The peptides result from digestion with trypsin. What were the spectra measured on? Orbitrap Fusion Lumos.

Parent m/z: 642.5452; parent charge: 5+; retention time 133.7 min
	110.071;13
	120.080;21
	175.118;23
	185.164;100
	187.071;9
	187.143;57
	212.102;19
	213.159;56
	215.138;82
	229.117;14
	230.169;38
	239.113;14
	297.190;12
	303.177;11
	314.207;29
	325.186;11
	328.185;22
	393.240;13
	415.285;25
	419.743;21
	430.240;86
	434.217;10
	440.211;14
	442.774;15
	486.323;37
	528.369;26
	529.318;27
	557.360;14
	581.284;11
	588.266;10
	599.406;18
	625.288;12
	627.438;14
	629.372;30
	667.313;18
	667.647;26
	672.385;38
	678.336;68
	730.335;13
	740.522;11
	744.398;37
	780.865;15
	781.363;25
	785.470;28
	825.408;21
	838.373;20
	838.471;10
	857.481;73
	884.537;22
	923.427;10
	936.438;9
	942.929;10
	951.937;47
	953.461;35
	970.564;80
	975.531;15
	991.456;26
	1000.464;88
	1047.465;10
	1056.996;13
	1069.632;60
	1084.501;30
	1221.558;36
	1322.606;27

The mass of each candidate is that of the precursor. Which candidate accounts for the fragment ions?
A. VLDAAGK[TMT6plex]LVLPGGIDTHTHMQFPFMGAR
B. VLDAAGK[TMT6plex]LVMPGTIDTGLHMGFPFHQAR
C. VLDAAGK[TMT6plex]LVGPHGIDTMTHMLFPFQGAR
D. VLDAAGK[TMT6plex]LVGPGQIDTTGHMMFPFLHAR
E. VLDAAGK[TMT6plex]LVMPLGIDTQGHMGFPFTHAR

VLDAAGK[TMT6plex]LVLPGGIDTHTHMQFPFMGAR (A).

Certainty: 0.99
Annotation: 110.07 = immonium H; 120.08 = immonium F; 175.12 = y1; 185.16 = a2; 187.07 = internal DA; 212.10 = internal PGG; 213.16 = b2; 229.12 = internal LD; 230.17 = tag ion; 239.11 = internal TH; 303.18 = y3; 325.19 = internal LPGG; 328.19 = b3; 415.29 = internal GK[TMT6plex]; 434.22 = y4; 440.21 = internal PGGID; 442.77 = b7^2; 486.32 = internal AGK[TMT6plex]; 528.37 = internal GK[TMT6plex]L; 557.36 = internal AAGK[TMT6plex]; 581.28 = y5; 599.41 = internal AGK[TMT6plex]L; 627.44 = internal GK[TMT6plex]LV; 667.31 = y18^3; 667.65 = y18^3 13C; 678.34 = y6; 730.34 = y12^2; 780.87 = y13^2; 781.36 = y13^2 13C; 825.41 = y7; 838.37 = y14^2; 884.54 = b7; 923.43 = y16^2; 936.44 = y8-NH3; 942.93 = y17-H2O^2; 951.94 = y17^2; 953.46 = y8; 991.46 = y18-H2O^2; 1000.46 = y18^2; 1057.00 = y19^2; 1084.50 = y9; 1221.56 = y10; 1322.61 = y11